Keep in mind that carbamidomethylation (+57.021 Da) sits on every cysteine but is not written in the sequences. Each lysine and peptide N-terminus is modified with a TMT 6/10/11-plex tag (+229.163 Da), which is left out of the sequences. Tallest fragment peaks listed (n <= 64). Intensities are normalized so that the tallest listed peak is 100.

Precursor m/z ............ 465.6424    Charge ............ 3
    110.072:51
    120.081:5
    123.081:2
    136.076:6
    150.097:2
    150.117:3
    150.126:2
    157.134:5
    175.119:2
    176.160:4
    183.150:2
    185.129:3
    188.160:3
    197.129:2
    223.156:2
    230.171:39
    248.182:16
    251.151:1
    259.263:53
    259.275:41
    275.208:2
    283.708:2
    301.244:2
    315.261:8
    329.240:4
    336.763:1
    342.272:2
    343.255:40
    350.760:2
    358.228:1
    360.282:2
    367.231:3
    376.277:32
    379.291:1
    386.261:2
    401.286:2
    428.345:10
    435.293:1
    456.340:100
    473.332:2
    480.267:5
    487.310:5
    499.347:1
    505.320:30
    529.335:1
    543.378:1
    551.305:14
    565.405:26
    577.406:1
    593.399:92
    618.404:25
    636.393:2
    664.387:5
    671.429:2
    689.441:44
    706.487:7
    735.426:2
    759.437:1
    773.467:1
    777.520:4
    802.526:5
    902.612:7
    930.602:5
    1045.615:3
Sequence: LIHIALEK
Est. probability: 99%
Not ruled out: none close
Mods: only the fixed ones
Precursor error: -0.6 ppm
Bonds covered: 7 of 7
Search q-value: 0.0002
Source protein: Uncharacterized membrane protein YjbE (yjbE, O31603)
Protein's organism: Bacillus subtilis
Peak identities: 110.072 (immonium H), 157.134 (internal IA-CO), 185.129 (internal IA), 223.156 (internal IH-CO), 230.171 (intact tag), 251.151 (internal IH), 315.261 (a1), 343.255 (b1), 376.277 (y1), 428.345 (a2), 456.340 (b2), 487.310 (y2-H2O), 505.320 (y2), 565.405 (a3), 593.399 (b3), 618.404 (y3), 671.429 (y4-H2O), 689.441 (y4), 706.487 (b4), 777.520 (b5), 802.526 (y5)

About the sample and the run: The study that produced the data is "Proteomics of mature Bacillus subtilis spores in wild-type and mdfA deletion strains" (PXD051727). This one is from Bacillus subtilis PY79. Sample details: strain: PY79; material: mature spores; extract: high pH reversed-phase peptide fraction; fraction: 7. Proteins were digested with trypsin. Data were collected on Orbitrap Fusion.